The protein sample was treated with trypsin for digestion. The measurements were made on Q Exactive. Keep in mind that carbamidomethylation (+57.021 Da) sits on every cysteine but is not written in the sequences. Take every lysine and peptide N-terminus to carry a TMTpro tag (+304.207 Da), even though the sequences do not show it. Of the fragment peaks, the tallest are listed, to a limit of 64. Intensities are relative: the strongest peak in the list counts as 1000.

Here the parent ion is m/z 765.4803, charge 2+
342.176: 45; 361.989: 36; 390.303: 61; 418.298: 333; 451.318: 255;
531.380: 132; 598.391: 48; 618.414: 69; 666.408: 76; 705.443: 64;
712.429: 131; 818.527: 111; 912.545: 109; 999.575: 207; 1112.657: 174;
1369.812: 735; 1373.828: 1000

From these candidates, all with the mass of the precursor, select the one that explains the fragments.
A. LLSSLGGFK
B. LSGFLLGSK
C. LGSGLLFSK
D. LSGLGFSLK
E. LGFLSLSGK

The answer is A, LLSSLGGFK. Matching b and y ions: 11 for A, 3 for B, 3 for C, 3 for D and 3 for E.

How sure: firm
Matched peaks: {"418.298": "b(1)+", "451.318": "y(1)+", "999.575": "y(7)+", "1112.657": "y(8)+", "531.380": "b(2)+", "712.429": "y(4)+", "818.527": "b(5)+", "912.545": "y(6)+", "618.414": "b(3)+", "705.443": "b(4)+", "390.303": "a(1)+", "598.391": "y(2)+"}